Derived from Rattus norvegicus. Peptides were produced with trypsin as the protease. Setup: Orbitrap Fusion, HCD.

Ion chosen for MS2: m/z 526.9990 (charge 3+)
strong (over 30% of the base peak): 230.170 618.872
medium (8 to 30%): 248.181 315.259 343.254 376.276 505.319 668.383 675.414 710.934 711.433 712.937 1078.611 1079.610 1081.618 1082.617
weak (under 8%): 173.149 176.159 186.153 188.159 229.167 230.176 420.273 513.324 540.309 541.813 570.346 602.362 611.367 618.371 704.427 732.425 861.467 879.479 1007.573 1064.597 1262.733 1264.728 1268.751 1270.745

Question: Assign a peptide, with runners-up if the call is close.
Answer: (tmt)-LPNK(tmt)YEK(tmt) (confident, 99%)

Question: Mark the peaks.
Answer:
376.276,y1
505.319,y2
668.383,y3
513.324,y4^2+
570.346,y5^2+
618.872,y6^2+
343.254,b1
602.362,b6^2+
315.259,a1
732.425,PNK(tmt)Y internal
861.467,PNK(tmt)YE internal
230.170,cleaved tag

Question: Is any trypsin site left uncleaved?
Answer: The chain stayed uncut after K4, which makes 1.

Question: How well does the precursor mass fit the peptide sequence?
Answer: Calc. m/z 526.9989, error +0.1 ppm.

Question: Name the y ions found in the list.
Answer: y1, y2, y3, y4, y5 and y6.

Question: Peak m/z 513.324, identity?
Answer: What appears at m/z 513.324 is y4^2+, namely the last 4 residues (KYEK), charge 2+.